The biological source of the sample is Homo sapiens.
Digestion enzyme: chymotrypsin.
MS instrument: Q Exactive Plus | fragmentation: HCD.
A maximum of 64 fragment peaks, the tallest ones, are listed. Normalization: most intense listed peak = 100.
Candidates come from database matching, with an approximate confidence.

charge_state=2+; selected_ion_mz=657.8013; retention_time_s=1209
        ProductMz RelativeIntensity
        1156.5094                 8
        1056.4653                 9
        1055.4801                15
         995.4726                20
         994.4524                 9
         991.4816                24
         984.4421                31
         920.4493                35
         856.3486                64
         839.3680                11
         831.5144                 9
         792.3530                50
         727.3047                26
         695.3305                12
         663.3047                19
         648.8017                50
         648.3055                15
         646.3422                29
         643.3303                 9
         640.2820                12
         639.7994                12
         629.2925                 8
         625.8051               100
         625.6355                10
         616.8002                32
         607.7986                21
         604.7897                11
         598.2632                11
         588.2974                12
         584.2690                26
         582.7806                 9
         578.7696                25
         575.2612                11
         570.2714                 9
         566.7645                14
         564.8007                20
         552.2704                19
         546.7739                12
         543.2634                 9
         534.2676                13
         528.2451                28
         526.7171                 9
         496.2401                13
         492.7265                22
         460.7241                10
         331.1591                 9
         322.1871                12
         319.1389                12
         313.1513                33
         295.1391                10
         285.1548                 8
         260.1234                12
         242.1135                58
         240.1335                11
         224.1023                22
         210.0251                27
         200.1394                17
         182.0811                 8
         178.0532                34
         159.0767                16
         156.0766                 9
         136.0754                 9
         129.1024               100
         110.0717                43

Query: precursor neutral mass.
The value is 1313.588 Da, the product of (m/z − 1.00728) and 2.

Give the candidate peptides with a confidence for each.
GTTAKEEM(+15.99)ERF [0.99]

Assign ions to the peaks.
{"b2": 159.08, "b3-H2O": 242.11, "b3": 260.12, "b4-H2O": 313.15, "y2": 322.19, "b4": 331.16, "y7-CH4SO^2": 460.72, "y7^2": 492.73, "y8^2": 528.25, "y4-CH4SO": 534.27, "b10^2": 575.26, "y9^2": 578.77, "b6": 588.30, "y4": 598.26, "precursor-CH4SO^2": 625.81, "y10^2": 629.29, "precursor-H2O^2": 648.80, "y5-CH4SO": 663.30, "y5": 727.30, "y6-CH4SO": 792.35, "y6": 856.35, "y7-CH4SO": 920.45, "y7": 984.44, "y8-CH4SO": 991.48, "y8": 1055.48}

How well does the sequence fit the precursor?
theoretical_mz=657.8034; error=-3.1 ppm.

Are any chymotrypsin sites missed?
It has none.

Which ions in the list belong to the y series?
y2, y4, y5, y6, y7, y8, y9 and y10.

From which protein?
Succinate dehydrogenase cytochrome b560 subunit, mitochondrial (SDHC, Q99643), residues 31 to 41.